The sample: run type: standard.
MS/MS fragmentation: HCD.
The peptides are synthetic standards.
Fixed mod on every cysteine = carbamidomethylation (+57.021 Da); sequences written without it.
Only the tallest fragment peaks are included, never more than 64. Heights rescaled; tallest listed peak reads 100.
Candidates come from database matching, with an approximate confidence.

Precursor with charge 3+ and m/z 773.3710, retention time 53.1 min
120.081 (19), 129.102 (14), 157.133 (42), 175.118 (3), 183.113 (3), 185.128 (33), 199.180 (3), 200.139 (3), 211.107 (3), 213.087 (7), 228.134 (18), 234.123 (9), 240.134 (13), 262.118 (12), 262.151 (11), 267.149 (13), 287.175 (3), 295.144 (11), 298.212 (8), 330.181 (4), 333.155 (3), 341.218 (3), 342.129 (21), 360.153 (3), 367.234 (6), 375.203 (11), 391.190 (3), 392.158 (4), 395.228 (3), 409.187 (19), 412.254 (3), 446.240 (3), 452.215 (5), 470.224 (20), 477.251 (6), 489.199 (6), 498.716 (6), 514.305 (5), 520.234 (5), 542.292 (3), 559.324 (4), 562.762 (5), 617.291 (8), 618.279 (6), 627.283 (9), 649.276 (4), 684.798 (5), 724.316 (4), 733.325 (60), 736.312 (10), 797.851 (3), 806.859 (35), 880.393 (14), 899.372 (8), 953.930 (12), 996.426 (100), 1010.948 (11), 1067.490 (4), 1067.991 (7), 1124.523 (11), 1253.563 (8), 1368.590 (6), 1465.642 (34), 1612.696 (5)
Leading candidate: ALLNFFFPDEKPYSEEESR (confidence 0.99)
Modifications: none
Molecular formula: C107H152N24O34
Precursor error: +0.4 ppm
Annotation: 175.118 (y1), 262.151 (y2), 391.190 (y3), 520.234 (y4), 649.276 (y5), 736.312 (y6), 899.372 (y7), 996.426 (y8), 498.716 (y8^2), 1124.523 (y9), 562.762 (y9^2), 1253.563 (y10), 627.283 (y10^2), 1368.590 (y11), 684.798 (y11^2), 1465.642 (y12), 733.325 (y12^2), 806.859 (y13^2), 880.393 (y14^2), 953.930 (y15^2), 1010.948 (y16^2), 1067.490 (y17^2), 185.128 (b2), 298.212 (b3), 412.254 (b4), 559.324 (b5), 618.279 (y10-18^2), 724.316 (y12-18^2), 797.851 (y13-18^2), 395.228 (b4-17), 542.292 (b5-17), 157.133 (a2), 200.139 (int LN-28), 213.087 (int PD), 228.134 (int LN), 234.123 (int NF-28), 262.118 (int NF), 267.149 (int FF-28), 295.144 (int FF), 341.218 (int LLN), 342.129 (int PDE), 360.153 (int FPD), 375.203 (int LNF), 409.187 (int NFF), 470.224 (int PDEK), 489.199 (int FPDE), 120.081 (Imm-F), 1067.991 (y17^2 13C)